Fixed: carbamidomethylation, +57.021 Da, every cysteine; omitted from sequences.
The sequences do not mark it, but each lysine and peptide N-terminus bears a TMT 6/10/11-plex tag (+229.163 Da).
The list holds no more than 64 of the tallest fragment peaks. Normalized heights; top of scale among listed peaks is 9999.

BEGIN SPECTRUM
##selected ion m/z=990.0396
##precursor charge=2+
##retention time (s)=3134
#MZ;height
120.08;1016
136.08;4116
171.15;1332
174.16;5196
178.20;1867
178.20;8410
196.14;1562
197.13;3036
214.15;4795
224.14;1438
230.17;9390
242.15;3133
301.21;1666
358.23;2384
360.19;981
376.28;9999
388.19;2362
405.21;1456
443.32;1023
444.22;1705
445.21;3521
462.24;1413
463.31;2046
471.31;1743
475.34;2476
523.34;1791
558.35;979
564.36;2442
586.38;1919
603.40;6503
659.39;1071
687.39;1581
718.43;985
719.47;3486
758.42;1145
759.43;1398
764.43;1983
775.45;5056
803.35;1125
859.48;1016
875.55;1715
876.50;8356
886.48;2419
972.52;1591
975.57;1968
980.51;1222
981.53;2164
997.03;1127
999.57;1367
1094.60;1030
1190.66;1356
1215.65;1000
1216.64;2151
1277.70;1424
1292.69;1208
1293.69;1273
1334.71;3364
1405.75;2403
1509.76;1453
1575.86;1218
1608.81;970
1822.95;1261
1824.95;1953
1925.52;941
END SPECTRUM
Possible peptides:
1) AGISEAQLTDAETSK, probability 99%
PTMs: only the fixed ones
Molecular formula: C78[13C]8H145N19[15N]2O31
Monoisotopic mass: 1978.0624 Da
Mass error: +1.1 ppm
Intensity explained: 31%
Bonds covered: 12 of 14
Taxon: Mus musculus
Observed mass: 1978.065 Da
Explained peaks: 376.28 y1 | 230.17 intact tag | 564.36 y3 | 886.48 b7 | 358.23 b2 | 981.53 p-NH3^2 | 463.31 y2 | 764.43 y5 | 471.31 b3 | 301.21 b1 | 687.39 b5 | 999.57 b8 | 1293.69 y10 isotope | 980.51 y7 | 1292.69 y10 | 758.42 b6 | 659.39 a5 | 443.32 a3 | 1215.65 b10 | 558.35 b4

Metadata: Source species: Mus musculus. Experimental condition: run type: fraction series; material: liver; genotype: Hlcs floxed; time: 24 h fasted; tmt mix: eGFP-injected control and iCre-injected Hlcs liver knockout; fraction: 17. Digestion of the proteins employed trypsin. Instrument: Orbitrap Fusion Lumos, HCD.